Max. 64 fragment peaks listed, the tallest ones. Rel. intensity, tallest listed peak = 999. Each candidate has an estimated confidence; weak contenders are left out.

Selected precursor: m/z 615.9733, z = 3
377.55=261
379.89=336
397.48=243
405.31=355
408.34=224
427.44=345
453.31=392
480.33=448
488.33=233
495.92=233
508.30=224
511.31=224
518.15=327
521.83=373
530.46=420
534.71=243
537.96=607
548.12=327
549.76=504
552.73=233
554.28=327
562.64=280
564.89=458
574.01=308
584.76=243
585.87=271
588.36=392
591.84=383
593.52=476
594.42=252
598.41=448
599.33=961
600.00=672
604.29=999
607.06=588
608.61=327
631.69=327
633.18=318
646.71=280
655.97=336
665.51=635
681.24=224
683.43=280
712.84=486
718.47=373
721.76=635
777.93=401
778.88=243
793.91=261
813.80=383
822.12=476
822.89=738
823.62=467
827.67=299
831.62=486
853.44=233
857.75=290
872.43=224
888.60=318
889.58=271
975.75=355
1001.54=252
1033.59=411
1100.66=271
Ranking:
* ALGYILSGISGMETYDR	99%
Modified residues: none
Molecular formula: C81H128N20O27S
Calculated monoisotopic mass: 1844.8978 Da
Matched intensity: 22%
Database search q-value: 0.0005
Order not fixed by the main ion series: A1-L2, G3-Y4, G8-S10, G11-M12, Y15-R17
Fragment ions:
b4	405.31
y3	453.31
b10(2+)	488.33
b5	518.15
y4	554.28
y10(2+)	564.89
y11(2+)	608.61
b13(2+)	646.71
y5	683.43
b7	718.47
y13(2+)	721.76
y14-H2O(2+)	793.91
b16-H2O(2+)	827.67
y15(2+)	831.62
y7-H2O	853.44

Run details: The study covers Bathymodiolus thermophilus and Bathymodiolus azoricus. Sample conditions: material: gill tissue. Protease used: trypsin. Expect fragment mass errors of up to 0.5 m/z.